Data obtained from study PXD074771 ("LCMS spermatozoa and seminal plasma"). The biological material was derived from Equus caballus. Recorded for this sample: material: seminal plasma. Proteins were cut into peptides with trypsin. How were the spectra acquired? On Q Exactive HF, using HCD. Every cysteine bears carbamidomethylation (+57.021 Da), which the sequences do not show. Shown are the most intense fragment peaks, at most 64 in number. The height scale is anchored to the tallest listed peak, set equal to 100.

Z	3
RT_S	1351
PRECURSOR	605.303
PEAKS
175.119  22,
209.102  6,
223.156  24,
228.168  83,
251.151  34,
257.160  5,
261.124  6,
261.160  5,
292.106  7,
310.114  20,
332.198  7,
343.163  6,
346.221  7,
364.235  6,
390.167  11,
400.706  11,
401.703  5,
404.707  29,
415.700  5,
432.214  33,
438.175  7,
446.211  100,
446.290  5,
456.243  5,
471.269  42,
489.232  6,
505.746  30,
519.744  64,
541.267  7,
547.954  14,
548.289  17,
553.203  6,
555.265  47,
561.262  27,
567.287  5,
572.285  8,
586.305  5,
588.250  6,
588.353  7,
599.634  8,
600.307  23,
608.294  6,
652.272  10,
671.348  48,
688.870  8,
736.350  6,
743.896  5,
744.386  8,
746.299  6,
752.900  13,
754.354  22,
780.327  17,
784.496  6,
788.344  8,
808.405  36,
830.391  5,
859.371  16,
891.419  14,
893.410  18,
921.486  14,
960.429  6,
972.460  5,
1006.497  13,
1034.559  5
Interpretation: DGHQDVQLLHAEPGAAR (very high, 99%)
Modifications: none
Calculated mass: 1812.8867 Da
Matched intensity: 39%
Protein match: Collagen alpha-1(XVIII) chain (COL18A1, F6XNR9)
Protein positions: 554-570
Organism: Equus caballus
Observed mass: 1812.887 Da
Residues the ladder does not order: D1-G2, P13-A16
Fragment ions:
175.119  y1
292.106  b3-H2O
310.114  b3
343.163  QDV internal
364.235  LLH internal
404.707  y8²⁺
438.175  b4
456.243  DVQL internal
471.269  y5
547.954  y15³⁺
548.289  y15³⁺ isotope
553.203  b5
572.285  b10²⁺
599.634  prec-NH3³⁺
600.307  y6
652.272  b6
671.348  y7
688.870  y13²⁺
743.896  y14-H2O²⁺
744.386  y14-NH3²⁺
752.900  y14²⁺
780.327  b7
808.405  y8
893.410  b8
921.486  y9
1006.497  b9
1034.559  y10